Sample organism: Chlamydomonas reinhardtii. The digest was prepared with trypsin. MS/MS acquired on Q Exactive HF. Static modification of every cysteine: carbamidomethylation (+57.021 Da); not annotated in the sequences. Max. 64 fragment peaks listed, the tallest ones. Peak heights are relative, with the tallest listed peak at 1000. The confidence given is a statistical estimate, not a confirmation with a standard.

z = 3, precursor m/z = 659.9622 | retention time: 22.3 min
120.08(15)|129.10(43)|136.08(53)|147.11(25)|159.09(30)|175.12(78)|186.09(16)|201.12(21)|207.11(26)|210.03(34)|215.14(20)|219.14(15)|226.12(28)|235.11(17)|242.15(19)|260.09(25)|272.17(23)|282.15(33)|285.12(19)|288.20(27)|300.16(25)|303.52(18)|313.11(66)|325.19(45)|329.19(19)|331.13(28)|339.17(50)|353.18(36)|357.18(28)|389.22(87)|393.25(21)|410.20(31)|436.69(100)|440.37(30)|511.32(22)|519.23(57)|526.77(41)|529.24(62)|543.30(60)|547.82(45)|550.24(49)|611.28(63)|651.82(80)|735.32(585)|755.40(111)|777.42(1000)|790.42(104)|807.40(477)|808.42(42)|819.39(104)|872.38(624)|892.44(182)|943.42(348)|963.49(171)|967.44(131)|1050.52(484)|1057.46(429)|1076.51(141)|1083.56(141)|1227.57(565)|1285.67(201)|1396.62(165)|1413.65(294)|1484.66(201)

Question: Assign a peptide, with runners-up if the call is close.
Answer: DGSAYAWGINAHGQCGTGR (very strong)

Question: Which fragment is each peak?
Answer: Y immonium at 136.08, W immonium at 159.09, y1 at 175.12, int NA at 186.09, int AY-CO at 207.11, int AY at 235.11, b3 at 260.09, b4-H2O at 313.11, b4 at 331.13, y8++ at 436.69, y10++ at 529.24, y5 at 550.24, y7 at 735.32, y8 at 872.38, y9 at 943.42, y10 at 1057.46, y12 at 1227.57, y13-NH3 at 1396.62, y13 at 1413.65, y14 at 1484.66

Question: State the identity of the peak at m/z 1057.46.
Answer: You are looking at y10 at m/z 1057.46, which corresponds to the last 10 residues (NAHGQCGTGR), charge 1+.

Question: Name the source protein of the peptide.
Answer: Regulator of chromosome condensation (CHLRE_17g742200v5, A8JEA7), residues 132 to 150.

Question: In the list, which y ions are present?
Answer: y1, y5, y7, y8, y9, y10, y12, y13 and y14.